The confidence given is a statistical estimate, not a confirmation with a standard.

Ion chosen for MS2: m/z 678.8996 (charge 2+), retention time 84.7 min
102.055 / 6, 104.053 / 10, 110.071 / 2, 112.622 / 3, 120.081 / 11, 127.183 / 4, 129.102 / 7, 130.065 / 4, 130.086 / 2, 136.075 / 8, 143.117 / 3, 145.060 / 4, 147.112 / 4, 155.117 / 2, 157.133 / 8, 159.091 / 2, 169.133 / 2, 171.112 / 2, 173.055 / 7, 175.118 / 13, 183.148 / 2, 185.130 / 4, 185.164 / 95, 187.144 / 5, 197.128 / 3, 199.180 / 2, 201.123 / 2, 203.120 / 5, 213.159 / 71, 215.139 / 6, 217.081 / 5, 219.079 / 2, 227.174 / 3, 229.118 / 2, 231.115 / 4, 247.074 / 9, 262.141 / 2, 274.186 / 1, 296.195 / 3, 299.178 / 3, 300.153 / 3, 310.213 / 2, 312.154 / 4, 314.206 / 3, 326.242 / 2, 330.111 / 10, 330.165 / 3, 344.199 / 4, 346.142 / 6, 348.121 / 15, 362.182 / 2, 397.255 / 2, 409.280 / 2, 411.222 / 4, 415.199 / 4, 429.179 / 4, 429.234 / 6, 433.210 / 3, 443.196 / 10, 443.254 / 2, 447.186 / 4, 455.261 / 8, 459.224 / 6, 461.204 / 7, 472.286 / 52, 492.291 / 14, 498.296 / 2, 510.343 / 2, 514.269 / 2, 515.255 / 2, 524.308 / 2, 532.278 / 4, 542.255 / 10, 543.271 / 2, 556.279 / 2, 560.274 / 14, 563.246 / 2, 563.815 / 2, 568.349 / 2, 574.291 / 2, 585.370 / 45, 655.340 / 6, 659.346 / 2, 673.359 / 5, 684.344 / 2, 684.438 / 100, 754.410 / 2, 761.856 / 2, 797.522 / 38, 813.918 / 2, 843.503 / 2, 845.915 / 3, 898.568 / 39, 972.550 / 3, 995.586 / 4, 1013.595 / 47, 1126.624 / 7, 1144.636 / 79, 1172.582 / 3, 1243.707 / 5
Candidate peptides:
1. IVMDTIVLPTVR (prob. 0.99)
PTMs: none; Mass error: -0.0 ppm; Intensity explained: 80%; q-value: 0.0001; Source protein: phosphoribosylamine--glycine ligase (AXG93_2190s1010, A0A176WI71); Location: 345-356; Measured neutral mass: 1355.785 Da; Residues the ladder does not order: P9-T10
Peaks accounted for:
m/z 104.053: immonium M
m/z 175.118: y1+
m/z 185.164: a2+
m/z 187.144: TI-CO internal
m/z 197.128: TI-H2O internal
m/z 201.123: TV internal
m/z 203.120: VM-CO internal
m/z 213.159: b2+
m/z 215.139: TI internal
m/z 217.081: DT internal
m/z 219.079: MD-CO internal
m/z 231.115: VM internal
m/z 247.074: MD internal
m/z 274.186: y2+
m/z 296.195: TIV-H2O internal
m/z 310.213: VLP internal
m/z 312.154: DTI-H2O internal
m/z 314.206: TIV internal
m/z 326.242: IVL internal
m/z 330.111: MDT-H2O internal
m/z 330.165: DTI internal
m/z 344.199: b3+
m/z 346.142: VMD internal
m/z 348.121: MDT internal
m/z 429.234: DTIV internal
m/z 447.186: VMDT internal
m/z 455.261: y4-NH3+
m/z 459.224: b4+
m/z 461.204: MDTI internal
m/z 472.286: y4+
m/z 498.296: y9-H2O++
m/z 532.278: a5+
m/z 560.274: b5+
m/z 563.815: y10-H2O++
m/z 568.349: y5-NH3+
m/z 585.370: y5+
m/z 655.340: b6-H2O+
m/z 673.359: b6+
m/z 684.438: y6+
m/z 754.410: b7-H2O+
m/z 797.522: y7+
m/z 898.568: y8+
m/z 995.586: y9-H2O+
m/z 1013.595: y9+
m/z 1126.624: y10-H2O+
m/z 1144.636: y10+
m/z 1243.707: y11+

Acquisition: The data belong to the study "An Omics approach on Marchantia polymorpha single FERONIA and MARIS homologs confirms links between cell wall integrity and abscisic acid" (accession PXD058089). The sample was taken from Marchantia polymorpha. Recorded for this sample: run type: fraction series; material: thallus with rhizoids; pooled conditions: Tak-1, Tak-2, Mpfer-1, Mpmri-1; extract: strong cation exchange fractionation; fraction: SCX fraction 7. Digestion was done with trypsin. Recorded with HCD fragmentation (instrument: Q Exactive Plus).